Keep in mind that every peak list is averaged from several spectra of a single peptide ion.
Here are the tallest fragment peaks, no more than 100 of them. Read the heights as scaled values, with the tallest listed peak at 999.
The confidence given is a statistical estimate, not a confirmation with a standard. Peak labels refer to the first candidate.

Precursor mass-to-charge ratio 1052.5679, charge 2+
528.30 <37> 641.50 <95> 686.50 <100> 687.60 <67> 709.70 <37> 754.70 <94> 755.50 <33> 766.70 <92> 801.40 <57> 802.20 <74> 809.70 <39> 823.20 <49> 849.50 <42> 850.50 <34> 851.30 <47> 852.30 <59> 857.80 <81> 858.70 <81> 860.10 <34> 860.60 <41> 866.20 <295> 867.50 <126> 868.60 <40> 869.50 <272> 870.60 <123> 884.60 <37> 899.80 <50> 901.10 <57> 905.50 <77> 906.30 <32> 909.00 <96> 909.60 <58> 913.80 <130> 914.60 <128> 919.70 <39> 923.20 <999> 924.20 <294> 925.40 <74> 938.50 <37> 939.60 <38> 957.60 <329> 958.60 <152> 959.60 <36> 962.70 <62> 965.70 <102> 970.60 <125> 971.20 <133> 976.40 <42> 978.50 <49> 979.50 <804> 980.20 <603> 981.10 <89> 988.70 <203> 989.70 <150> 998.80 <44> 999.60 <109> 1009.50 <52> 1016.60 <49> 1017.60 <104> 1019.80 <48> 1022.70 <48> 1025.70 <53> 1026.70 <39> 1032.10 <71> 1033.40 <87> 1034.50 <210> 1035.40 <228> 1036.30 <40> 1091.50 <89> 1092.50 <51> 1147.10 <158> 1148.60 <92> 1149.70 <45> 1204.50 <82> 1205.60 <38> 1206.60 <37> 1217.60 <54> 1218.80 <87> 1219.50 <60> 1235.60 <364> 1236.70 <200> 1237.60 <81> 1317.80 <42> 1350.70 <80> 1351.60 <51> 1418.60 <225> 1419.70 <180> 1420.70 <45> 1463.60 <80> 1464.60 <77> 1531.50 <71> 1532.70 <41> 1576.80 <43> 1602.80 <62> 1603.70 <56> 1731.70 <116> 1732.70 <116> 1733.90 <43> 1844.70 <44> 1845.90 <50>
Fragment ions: 686.50: y6, 801.40: y7 +D, 957.60: y8 +R, 1235.60: y10 +YD, 1350.70: y11 +D, 1463.60: y12 +L, 1576.80: y13 +I, 860.10: y15++ +AA, 988.70: y17++ +QE, 528.30: b5, 641.50: b6 +I, 869.50: b8 +LD, 1418.60: b12, 1602.80: b14 +IA, 1731.70: b15 +E, 1844.70: b16 +I, 923.20: b16++, 939.60: y8-H2O, 1217.60: y10-H2O, 851.30: b8-H2O, 852.30: b8-NH3, 979.50: b17++ or y17-H2O++, 870.60: b8 13C, 958.60: y8 13C, 1236.70: y10 13C, 1351.60: y11 13C, 1419.70: b12 13C, 1464.60: y12 13C, 1603.70: b14 13C, 1732.70: b15 13C
Assignment: KQEAAILDYDRDIAEIIK
Posterior probability: 99%
Modifications: none | Elemental formula: C93H154N24O31 | Theoretical neutral mass: 2103.1212 Da | Intensity explained: 46% | Cleavages seen: 12 of 17

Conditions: The sample material stems from Rattus norvegicus. Tandem mass spectra were obtained by CID. Fragments were measured at unit resolution, so match them within 0.5 m/z.